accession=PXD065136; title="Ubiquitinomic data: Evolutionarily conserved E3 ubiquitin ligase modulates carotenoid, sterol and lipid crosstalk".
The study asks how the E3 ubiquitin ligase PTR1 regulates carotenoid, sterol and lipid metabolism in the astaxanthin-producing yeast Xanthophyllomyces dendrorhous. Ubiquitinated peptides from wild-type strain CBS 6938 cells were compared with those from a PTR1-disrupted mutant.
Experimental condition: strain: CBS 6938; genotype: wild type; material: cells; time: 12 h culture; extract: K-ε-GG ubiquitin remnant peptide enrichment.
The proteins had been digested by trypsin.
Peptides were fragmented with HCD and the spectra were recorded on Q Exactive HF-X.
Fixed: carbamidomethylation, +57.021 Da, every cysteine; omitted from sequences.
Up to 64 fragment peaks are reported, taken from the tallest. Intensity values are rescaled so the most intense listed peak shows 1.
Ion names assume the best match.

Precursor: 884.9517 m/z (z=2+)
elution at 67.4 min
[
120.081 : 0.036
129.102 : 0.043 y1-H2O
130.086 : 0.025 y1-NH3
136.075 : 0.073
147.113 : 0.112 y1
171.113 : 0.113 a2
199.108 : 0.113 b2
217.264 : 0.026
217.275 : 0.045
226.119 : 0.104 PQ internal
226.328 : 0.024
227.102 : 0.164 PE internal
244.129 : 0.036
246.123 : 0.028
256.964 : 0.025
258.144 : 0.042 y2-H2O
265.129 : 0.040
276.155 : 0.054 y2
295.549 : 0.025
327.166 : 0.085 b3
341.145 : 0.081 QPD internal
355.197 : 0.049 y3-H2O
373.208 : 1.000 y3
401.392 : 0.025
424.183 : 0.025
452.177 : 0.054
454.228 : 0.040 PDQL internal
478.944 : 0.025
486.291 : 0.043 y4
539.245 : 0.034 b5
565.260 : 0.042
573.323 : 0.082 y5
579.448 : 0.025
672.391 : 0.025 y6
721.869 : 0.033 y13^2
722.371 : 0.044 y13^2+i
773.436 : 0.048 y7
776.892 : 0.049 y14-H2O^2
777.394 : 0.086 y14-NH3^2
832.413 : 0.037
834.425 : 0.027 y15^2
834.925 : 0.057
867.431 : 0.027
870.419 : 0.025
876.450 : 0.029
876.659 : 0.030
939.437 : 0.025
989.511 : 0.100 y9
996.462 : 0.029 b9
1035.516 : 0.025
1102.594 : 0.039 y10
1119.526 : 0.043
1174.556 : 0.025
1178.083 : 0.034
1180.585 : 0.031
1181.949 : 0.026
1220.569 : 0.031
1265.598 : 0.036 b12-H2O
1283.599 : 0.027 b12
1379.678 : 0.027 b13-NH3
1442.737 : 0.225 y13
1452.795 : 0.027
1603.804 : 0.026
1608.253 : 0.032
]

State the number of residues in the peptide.
16 residues.

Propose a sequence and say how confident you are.
TPQPDQLSETVSIPEK 99%

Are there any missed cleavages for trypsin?
No missed sites.

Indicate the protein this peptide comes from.
Vigilin (A0A0F7SKU2), residues 1116 to 1131.